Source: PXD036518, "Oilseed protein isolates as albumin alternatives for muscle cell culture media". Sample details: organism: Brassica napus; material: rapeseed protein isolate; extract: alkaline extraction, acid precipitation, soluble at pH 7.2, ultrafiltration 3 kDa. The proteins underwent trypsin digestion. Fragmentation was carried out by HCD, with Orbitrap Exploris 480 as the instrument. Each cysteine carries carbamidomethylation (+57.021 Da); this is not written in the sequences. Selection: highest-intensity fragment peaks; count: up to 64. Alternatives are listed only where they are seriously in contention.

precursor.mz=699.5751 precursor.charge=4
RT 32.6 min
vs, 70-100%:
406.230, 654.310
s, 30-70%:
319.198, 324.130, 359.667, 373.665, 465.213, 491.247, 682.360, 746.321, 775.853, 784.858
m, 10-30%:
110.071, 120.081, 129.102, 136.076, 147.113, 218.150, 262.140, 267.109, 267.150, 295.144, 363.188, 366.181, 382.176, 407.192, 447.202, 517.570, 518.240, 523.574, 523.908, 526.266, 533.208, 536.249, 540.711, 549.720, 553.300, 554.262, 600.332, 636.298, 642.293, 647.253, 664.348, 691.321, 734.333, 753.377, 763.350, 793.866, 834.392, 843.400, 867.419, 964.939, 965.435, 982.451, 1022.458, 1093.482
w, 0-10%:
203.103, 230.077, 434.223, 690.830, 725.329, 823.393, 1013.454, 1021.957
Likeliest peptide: HEEHNVPTTHTTTTVQDNVYGATDK
Estimated probability: 0.99
PTMs: none | Chemical formula: C117H179N35O45 | Bonds covered: 16 of 24 | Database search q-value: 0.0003 | Source protein: (rape) hypothetical protein (DARMORV10_C05P48830.1, A0A816LR41) | Residues: 48-72 | Protein's organism: Brassica napus | Measured neutral mass: 2794.271 Da | Order taken from the database: H1-E2, E3-H4, P7-T11
Ion assignments: y6 654.310; b5++ 324.130; y5 491.247; b14-H2O++ 784.858; b6 746.321; b6++ 373.665; y1 147.113; y1-H2O 129.102; Imm-H 110.071; y9 982.451; b15-H2O++ 834.392; Imm-Y 136.076; b17++ 13C 965.435; b2 267.109; b14++ 793.866; y7 753.377; y3 363.188; b13-H2O++ 734.333; y2 262.140; y8 867.419; b4 533.208; b11++ 642.293; b5 647.253; b15++ 843.400; b17++ 964.939; y10-NH3 1093.482; y6-H2O 636.298; b18++ 1021.957; y4 434.223; int. TT 203.103; b18-NH3++ 1013.454; int. DN 230.077